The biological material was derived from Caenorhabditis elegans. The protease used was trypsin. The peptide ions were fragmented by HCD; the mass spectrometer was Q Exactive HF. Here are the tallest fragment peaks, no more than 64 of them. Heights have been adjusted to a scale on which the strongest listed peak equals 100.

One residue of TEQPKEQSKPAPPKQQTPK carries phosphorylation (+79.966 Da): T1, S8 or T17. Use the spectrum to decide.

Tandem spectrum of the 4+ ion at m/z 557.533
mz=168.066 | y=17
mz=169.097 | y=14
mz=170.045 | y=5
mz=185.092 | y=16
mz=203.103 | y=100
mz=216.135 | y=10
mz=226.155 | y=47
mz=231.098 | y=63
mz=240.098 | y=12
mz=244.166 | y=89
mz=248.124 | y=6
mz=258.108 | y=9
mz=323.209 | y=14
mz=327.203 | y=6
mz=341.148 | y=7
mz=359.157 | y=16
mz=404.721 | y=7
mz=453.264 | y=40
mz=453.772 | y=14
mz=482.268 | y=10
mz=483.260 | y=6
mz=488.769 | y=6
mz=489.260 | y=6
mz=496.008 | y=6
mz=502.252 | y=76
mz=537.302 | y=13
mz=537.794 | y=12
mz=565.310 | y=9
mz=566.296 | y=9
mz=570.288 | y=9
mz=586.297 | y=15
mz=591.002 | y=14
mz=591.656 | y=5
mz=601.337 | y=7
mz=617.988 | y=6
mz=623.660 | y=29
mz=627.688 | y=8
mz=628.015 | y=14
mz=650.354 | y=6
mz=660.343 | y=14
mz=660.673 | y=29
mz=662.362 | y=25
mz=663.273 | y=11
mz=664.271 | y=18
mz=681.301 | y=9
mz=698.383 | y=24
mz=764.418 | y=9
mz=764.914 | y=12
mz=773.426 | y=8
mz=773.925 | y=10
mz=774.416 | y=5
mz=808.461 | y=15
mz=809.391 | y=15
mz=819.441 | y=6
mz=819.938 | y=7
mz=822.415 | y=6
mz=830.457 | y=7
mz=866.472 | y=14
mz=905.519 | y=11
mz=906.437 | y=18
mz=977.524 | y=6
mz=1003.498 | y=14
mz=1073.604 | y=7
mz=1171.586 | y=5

The location is T17: TEQPKEQSKPAPPKQQT[Phospho]PK. y8++ at 502.252, y10++ at 586.297 and y7+ at 906.437 can be explained by T17 but not by S8. Evidence: b2+ at 231.098, y8++ at 502.252 and y16+++ at 623.660. Fits T17. Does not fit T1.

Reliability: 99%
Explained peaks: y2+ (244.166) | y5+ (681.301) | y5++ (341.148) | y6+ (809.391) | y7+ (906.437) | y8+ (1003.498) | y8++ (502.252) | y10+ (1171.586) | y10++ (586.297) | y14++ (822.415) | y16+++ (623.660) | b2+ (231.098) | b3+ (359.157) | y2-H2O+ (226.155) | y3-H3PO4+ (327.203) | y5-NH3+ (664.271) | y7-H3PO4+ (808.461) | y8-H3PO4+ (905.519) | y8-H3PO4++ (453.264) | y10-H3PO4+ (1073.604) | y14-H3PO4++ (773.426) | b5-H2O+ (566.296) | b14-H2O++ (764.914) | a2+ (203.103) | int(PA) (169.097) | int(SK) (216.135) | int(EQ-H2O) (240.098) | int(EQ) (258.108) | int(PPK) (323.209) | int(EQPK) (483.260) | int(PKEQS) (570.288) | int(PKEQSK) (698.383) | y14-H3PO4++ 13C (773.925)